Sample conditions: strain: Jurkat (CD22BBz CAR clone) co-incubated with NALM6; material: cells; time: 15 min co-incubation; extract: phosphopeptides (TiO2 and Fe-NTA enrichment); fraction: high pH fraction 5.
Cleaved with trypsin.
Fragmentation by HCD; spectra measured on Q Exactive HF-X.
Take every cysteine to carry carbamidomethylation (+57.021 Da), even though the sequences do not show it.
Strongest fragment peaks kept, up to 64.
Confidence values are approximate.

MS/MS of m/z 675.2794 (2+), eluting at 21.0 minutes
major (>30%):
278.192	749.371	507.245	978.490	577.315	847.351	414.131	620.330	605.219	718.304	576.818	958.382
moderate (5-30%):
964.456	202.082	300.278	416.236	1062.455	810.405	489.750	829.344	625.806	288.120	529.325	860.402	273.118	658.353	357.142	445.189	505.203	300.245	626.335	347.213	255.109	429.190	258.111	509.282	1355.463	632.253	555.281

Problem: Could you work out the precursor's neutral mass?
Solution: 1348.544 Da, obtained as 2 × (m/z − 1.00728).

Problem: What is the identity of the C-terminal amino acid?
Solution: Arginine, R.

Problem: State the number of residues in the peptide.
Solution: Number of residues: 11.

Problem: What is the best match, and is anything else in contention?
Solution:
#1 ADTSQEICS(ph)PR(+6)	very high, 99%

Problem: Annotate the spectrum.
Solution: 258.111 [internal QE]; 278.192 [y2]; 288.120 [b3]; 347.213 [y3-H3PO4]; 357.142 [b4-H2O]; 445.189 [y3]; 507.245 [y4-H3PO4]; 605.219 [y4]; 620.330 [y5-H3PO4]; 632.253 [b6]; 718.304 [y5]; 749.371 [y6-H3PO4]; 829.344 [y6-H2O]; 847.351 [y6]; 958.382 [y7-NH3]; 964.456 [y8-H3PO4]; 1062.455 [y8]

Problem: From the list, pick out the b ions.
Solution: b3 and b6.